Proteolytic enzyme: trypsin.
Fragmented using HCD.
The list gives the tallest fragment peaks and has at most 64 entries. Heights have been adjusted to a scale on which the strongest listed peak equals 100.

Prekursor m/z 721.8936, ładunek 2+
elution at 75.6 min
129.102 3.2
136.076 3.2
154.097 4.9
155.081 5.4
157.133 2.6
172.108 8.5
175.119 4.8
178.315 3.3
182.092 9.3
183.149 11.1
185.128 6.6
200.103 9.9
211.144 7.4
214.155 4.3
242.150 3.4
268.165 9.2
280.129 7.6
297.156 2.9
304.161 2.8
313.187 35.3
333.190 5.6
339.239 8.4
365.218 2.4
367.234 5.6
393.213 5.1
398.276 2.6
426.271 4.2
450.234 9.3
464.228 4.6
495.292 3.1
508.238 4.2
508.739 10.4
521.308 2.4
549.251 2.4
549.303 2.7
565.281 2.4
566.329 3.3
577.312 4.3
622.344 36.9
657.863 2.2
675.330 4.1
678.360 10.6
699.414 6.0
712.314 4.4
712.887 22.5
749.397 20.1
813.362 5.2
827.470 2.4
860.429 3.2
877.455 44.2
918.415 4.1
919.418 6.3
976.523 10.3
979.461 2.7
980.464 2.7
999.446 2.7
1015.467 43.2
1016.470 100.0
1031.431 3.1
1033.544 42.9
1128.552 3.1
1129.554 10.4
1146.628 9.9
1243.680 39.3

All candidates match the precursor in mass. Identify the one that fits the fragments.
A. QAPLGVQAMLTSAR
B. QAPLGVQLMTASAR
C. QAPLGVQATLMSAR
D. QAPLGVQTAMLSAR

C = QAPLGVQATLMSAR. The matched b and y ions number 14 for A, 13 for B, 16 for C and 14 for D.

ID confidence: confident
Fragment annotation:
* 172.108 = a2+
* 175.119 = y1+
* 182.092 = b2-H2O+
* 183.149 = internal PL-CO
* 200.103 = b2+
* 211.144 = internal PL
* 268.165 = internal PLG
* 280.129 = b3-NH3+
* 297.156 = b3+
* 333.190 = y3+
* 367.234 = internal PLGV
* 393.213 = b4-NH3+
* 450.234 = b5-NH3+
* 464.228 = y4+
* 495.292 = internal PLGVQ
* 549.303 = b6-NH3+
* 566.329 = b6+
* 577.312 = y5+
* 622.344 = y12++
* 657.863 = y13++
* 678.360 = y6+
* 712.887 = p-H2O++
* 749.397 = y7+
* 860.429 = y8-NH3+
* 877.455 = y8+
* 976.523 = y9+
* 1033.544 = y10+
* 1146.628 = y11+
* 1243.680 = y12+